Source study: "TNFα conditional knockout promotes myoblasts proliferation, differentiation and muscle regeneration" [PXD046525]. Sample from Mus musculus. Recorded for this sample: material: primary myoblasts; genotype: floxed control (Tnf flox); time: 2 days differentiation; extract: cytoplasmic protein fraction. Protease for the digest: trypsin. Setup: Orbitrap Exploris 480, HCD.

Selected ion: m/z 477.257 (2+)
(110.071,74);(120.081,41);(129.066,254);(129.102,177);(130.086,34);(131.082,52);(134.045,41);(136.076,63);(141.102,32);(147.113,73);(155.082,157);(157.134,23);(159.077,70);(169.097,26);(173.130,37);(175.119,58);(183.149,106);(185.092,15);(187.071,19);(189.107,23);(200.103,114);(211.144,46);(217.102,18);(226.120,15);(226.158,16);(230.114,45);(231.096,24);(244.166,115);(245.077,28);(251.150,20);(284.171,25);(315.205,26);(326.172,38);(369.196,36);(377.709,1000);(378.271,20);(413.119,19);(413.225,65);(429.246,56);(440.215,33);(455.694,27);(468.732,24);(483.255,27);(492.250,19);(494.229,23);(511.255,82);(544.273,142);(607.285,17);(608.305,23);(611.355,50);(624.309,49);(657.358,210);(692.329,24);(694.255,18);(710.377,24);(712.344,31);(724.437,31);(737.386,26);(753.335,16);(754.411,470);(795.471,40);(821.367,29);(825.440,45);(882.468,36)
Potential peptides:
* AGAPLDNAPK (99%)
Elemental formula: C41H68N12O14
Bonds covered: 9 of 9
Observed mass: 952.499 Da
Explained peaks: y1 +K 147.113 | y2 +P 244.166 | y3 +A 315.205 | y4 +N 429.246 | y5 +D 544.273 | y6 +L 657.358 | y7 +P 754.411 | y7^2 377.709 | y8^2 +A 413.225 | y9 +G 882.468 | b2 +AG 129.066 | b3 +A 200.103 | y1-18 129.102 | y1-17 130.086 | y2-18 226.158 | y7-17 737.386 | y7-17^2 369.196 | internal AP-28 141.102 | internal AP 169.097 | internal PL-28 183.149 | internal PL 211.144 | internal GAP 226.120 | internal PLD 326.172 | internal PLDN 440.215 | internal PLDNA 511.255 | internal PLDNAP 608.305